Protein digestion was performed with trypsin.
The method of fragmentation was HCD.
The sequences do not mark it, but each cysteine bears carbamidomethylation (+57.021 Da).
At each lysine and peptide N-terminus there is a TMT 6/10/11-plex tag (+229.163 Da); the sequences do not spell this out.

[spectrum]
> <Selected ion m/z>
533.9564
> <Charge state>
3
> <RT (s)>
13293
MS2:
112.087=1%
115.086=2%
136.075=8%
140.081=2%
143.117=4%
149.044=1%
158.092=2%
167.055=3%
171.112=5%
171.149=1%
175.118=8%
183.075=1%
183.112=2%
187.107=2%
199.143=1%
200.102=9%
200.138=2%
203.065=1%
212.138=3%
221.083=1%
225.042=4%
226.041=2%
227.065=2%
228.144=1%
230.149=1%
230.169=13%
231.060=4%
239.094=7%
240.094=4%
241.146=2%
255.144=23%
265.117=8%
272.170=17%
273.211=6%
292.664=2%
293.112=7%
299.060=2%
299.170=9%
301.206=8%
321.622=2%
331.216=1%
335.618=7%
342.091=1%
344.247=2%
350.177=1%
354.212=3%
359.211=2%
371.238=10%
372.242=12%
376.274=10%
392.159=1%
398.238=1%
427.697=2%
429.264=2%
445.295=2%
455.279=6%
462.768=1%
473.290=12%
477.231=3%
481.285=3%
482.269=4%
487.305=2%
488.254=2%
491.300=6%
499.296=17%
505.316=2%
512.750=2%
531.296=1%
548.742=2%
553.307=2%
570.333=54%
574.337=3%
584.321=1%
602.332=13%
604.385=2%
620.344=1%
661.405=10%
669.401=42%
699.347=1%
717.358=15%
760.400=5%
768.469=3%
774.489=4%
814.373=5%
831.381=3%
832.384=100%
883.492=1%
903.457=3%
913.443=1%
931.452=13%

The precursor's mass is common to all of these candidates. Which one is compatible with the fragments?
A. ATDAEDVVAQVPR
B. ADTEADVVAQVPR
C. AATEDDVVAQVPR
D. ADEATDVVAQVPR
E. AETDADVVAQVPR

(C)

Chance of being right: 99%
Marked peaks:
* 175.118 = y1
* 272.170 = y2
* 371.238 = y3
* 499.296 = y4
* 570.333 = y5
* 669.401 = y6
* 768.469 = y7
* 883.492 = y8
* 301.206 = b1
* 372.242 = b2
* 473.290 = b3
* 602.332 = b4
* 717.358 = b5
* 832.384 = b6
* 931.452 = b7
* 158.092 = y1-NH3
* 255.144 = y2-NH3
* 354.212 = y3-NH3
* 481.285 = y4-H2O
* 482.269 = y4-NH3
* 553.307 = y5-NH3
* 455.279 = b3-H2O
* 584.321 = b4-H2O
* 699.347 = b5-H2O
* 814.373 = b6-H2O
* 913.443 = b7-H2O
* 273.211 = a1
* 344.247 = a2
* 445.295 = a3
* 574.337 = a4
* 903.457 = a7
* 143.117 = int. VA-CO
* 171.112 = int. VA
* 171.149 = int. VV-CO
* 199.143 = int. VV
* 200.102 = int. AQ
* 203.065 = int. DD-CO
* 231.060 = int. DD
* 299.170 = int. VAQ
* 398.238 = int. VVAQ
* 112.087 = imm R-NH3
* 230.169 = intact tag